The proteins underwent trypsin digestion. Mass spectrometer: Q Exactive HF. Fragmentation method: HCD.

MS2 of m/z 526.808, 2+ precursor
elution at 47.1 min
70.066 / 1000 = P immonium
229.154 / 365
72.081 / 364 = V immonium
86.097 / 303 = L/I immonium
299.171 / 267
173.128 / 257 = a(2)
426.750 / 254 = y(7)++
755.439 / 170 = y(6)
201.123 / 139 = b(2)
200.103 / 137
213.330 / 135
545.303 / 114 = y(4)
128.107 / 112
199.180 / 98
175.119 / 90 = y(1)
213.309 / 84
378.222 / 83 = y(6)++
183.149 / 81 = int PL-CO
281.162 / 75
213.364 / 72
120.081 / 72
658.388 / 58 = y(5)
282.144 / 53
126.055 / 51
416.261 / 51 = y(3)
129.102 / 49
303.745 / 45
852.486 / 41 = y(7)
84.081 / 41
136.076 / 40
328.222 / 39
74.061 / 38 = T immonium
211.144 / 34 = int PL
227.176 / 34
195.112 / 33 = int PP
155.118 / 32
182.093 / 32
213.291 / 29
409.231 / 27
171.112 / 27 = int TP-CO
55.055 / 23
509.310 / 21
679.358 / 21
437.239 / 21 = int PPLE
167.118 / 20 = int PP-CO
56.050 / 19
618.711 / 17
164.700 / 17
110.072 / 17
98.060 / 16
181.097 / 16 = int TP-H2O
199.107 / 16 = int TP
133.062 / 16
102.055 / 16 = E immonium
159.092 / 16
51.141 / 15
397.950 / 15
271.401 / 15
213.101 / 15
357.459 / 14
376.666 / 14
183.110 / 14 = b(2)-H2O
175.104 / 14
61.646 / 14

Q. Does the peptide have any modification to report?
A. The answer is no.

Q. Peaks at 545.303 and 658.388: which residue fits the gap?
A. Measured gap 113.085 versus residue mass 113.084: a match to leucine or isoleucine (L/I).

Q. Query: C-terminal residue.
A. Arginine, symbol R.

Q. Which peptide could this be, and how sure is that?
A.
1. VTPPLEIQR, probability 0.99